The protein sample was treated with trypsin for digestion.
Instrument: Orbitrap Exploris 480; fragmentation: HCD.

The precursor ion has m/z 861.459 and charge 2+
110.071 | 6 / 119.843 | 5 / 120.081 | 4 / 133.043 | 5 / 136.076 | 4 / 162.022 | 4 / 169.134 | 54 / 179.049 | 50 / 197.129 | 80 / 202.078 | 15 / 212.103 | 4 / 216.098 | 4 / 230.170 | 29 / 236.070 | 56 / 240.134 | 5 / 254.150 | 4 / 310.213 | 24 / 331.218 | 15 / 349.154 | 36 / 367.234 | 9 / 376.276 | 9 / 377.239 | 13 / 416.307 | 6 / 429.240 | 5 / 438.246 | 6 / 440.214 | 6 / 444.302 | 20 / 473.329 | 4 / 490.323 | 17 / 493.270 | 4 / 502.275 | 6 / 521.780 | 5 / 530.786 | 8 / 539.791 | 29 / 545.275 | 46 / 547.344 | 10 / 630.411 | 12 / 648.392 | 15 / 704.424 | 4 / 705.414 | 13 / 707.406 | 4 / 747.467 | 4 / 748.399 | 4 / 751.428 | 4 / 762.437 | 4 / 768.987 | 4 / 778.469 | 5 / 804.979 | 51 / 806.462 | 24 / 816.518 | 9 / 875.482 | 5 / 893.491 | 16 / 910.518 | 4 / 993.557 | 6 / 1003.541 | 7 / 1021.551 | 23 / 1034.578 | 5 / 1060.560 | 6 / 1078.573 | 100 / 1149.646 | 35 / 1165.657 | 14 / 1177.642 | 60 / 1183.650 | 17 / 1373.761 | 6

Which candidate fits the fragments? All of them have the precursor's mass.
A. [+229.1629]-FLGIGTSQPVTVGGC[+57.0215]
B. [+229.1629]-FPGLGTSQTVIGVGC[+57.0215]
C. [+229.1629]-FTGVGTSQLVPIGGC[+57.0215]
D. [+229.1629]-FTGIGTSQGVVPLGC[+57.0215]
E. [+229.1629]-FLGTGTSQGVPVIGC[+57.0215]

Answer: E
Ion matches (b and y): 5 for A, 3 for B, 3 for C, 13 for D and 15 for E.

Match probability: 0.99
What each peak is:
1078.57 b9
197.13 internal VP
1177.64 b10
236.07 y2
169.13 internal VP-28
179.05 y1
545.28 y5
349.15 y3
1149.65 a10
230.17 cleaved tag
806.46 b6
310.21 internal PVI
1021.55 b8
490.32 b2
893.49 b7
648.39 b4
377.24 b1
705.41 b5
547.34 b3
367.23 internal PVIG
1003.54 b8-18
1373.76 b12
993.56 a8
1060.56 b9-18
875.48 b7-18
778.47 a6
133.04 C(cam) immonium
216.10 internal SQ
254.15 internal GVP
120.08 F immonium